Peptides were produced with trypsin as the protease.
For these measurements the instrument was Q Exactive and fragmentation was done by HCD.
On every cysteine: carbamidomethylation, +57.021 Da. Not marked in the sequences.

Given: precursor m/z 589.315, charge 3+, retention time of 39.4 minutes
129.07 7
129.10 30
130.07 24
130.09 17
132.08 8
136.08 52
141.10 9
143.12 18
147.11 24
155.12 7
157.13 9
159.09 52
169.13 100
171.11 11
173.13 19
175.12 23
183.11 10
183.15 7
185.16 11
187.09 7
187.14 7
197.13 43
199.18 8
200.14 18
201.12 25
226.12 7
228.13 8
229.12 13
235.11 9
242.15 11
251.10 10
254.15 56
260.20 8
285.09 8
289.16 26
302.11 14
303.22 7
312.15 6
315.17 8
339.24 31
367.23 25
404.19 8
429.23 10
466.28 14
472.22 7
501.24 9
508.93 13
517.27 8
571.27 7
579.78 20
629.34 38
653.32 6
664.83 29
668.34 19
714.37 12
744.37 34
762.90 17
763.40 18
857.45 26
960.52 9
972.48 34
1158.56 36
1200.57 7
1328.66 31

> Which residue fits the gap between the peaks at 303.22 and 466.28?
The spacing of 163.06 matches tyrosine (Y), whose residue mass is 163.06.

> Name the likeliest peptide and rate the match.
AGLPVGLWDLDYYRK
Assignment confidence: secure, 99%

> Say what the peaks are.
b2 = 129.07, y1-H2O = 129.10, y1-NH3 = 130.09, immonium Y = 136.08, GL-CO internal = 143.12, y1 = 147.11, immonium W = 159.09, PV-CO internal = 169.13, GL internal = 171.11, PV internal = 197.13, DL-CO internal = 201.12, DL internal = 229.12, b3 = 242.15, PVG internal = 254.15, WD internal = 302.11, y2 = 303.22, y4++ = 315.17, GLPV internal = 367.23, y6++ = 429.23, y3 = 466.28, GLWD internal = 472.22, y12+++ = 508.93, y8-NH3++ = 571.27, y8++ = 579.78, y4 = 629.34, y10++ = 664.83, PVGLWD internal = 668.34, y11++ = 714.37, y5 = 744.37, y12++ = 762.90, y12++ iso1 = 763.40, y6 = 857.45, y7 = 972.48, y8 = 1158.56, y10 = 1328.66